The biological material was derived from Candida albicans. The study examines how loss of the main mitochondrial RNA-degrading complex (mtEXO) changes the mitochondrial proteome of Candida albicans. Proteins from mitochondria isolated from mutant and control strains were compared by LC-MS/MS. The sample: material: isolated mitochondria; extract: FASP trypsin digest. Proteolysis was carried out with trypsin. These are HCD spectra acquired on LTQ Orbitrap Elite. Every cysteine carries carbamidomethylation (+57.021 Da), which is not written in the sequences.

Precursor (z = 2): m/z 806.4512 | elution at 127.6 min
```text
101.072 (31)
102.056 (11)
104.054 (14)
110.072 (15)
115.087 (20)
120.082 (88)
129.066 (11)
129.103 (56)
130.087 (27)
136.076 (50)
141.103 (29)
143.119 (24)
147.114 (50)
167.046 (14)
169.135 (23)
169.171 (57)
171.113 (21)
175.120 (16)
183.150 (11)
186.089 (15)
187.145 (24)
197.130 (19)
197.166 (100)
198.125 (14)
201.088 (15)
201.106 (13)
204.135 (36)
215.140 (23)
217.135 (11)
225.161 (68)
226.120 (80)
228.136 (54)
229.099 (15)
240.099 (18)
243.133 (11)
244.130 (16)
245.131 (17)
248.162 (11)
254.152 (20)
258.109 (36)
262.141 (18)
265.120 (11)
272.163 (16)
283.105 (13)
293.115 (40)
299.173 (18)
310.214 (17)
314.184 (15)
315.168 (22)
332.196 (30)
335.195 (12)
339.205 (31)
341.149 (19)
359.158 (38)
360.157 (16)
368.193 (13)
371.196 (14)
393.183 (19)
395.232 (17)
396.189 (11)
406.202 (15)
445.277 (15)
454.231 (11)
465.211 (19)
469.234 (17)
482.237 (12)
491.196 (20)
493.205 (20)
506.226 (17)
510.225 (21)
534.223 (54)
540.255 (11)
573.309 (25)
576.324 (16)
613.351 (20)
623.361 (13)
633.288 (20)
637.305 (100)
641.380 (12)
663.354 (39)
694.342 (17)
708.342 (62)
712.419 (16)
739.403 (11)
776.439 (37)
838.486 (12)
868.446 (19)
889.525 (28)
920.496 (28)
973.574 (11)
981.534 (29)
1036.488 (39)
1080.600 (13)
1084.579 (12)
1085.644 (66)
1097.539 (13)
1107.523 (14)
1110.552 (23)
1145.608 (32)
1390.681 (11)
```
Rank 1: GGLANNPVLLSMIQGK
Certainty: confident
Formula: C70H122N20O21S | Intensity explained: 22% | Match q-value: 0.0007 | Peptide ends: one end was not made by the enzyme | Order taken from the database: G1-L3, P7-V8
Peak identities:
mz,ion
147.114,y1
204.135,y2
332.196,y3
445.277,y4
576.324,y5
663.354,y6
776.439,y7
889.525,y8
1085.644,y10
228.136,b3
299.173,b4
129.103,y1-18
130.087,y1-17
314.184,y3-18
315.168,y3-17
396.189,b5-17
101.072,imm(Q)
104.054,imm(M)